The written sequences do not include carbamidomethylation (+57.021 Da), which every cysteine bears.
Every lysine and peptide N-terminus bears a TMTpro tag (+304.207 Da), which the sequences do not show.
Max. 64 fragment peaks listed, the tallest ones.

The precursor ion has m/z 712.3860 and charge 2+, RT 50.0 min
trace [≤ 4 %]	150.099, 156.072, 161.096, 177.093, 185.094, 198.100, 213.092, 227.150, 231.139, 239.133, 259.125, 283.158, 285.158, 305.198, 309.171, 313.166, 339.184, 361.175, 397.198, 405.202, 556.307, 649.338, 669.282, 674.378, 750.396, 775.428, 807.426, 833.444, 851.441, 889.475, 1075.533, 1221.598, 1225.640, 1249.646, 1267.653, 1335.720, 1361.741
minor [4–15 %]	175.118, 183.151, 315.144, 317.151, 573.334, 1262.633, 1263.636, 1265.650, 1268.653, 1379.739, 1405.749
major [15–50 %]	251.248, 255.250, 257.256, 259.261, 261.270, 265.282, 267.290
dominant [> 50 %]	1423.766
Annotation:
ion	m/z
y1 +R	175.12
y5	573.33
y6 +T	674.38
y7 +T	775.43
y8 +N	889.48
b3 +TEN	649.34
b4 +T	750.40
b5 +T	851.44
b9	1249.65
y5-NH3	556.31
b5-H2O	833.44
parent	1423.77
Plausible peptides: {"TENTTPITSR": "90%"}
Modifications: only the fixed ones
Monoisotopic mass: 1422.7639 Da
Explained intensity: 28%
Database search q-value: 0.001
Measured neutral mass: 1422.757 Da
Order not shown by the fragments: T1-E2, P6-S9

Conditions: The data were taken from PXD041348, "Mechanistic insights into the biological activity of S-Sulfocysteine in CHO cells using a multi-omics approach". The analysed material came from Cricetulus griseus. Experimental condition: run type: fraction series; strain: CHO-K1 GS; material: cells; extract: tryptic peptides, high pH reversed-phase fraction; fraction: fraction 2. Protein cleavage by trypsin. MS instrument: timsTOF Pro.